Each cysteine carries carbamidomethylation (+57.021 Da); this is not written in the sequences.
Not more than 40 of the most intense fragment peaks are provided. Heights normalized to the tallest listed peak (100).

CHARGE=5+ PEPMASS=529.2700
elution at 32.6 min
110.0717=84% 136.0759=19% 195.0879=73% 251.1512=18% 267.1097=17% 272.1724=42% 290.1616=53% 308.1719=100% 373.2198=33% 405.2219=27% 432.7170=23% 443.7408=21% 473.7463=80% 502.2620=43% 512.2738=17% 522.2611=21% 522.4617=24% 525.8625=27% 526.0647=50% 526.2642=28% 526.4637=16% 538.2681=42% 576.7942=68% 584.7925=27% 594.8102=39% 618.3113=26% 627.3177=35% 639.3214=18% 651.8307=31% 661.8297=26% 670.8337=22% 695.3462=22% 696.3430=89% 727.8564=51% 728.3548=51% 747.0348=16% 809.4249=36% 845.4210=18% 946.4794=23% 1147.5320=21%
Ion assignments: 272.1724 (y2+), 373.2198 (y3+), 502.2620 (y4+), 639.3214 (y5+), 696.3430 (y6+), 809.4249 (y7+), 946.4794 (y8+), 473.7463 (y8++), 538.2681 (y9++), 594.8102 (y10++), 651.8307 (y11++), 695.3462 (y12++), 195.0879 (b2+), 308.1719 (b3+), 405.2219 (b4+), 512.2738 (b9++), 576.7942 (b10++), 627.3177 (b11++), 670.8337 (b12++), 727.8564 (b13++), 290.1616 (b3-H2O+), 618.3113 (b11-H2O++), 661.8297 (b12-H2O++), 525.8625 (precursor-NH3^5), 251.1512 (HL internal), 267.1097 (EH internal), 110.0717 (imm(H)), 136.0759 (imm(Y)), 526.0647 (precursor-NH3^5 M+1), 526.2642 (precursor-NH3^5 M+2), 526.4637 (precursor-NH3^5 M+3), 728.3548 (b13++ M+1)
Proposed peptide: HGIPYTRPTETSNLEHLGHETPR
Chance of being right: 99%
Matched intensity: 88%
Backbone bonds with an ion: 16 of 22
Source protein: N-acetylglucosamine-1-phosphotransferase subunit gamma (GNPTG, Q9UJJ9)
Protein positions: 266-288
Species: Homo sapiens
Precursor neutral mass: 2641.314 Da

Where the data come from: Species of origin: Homo sapiens. Fragmentation was carried out by HCD.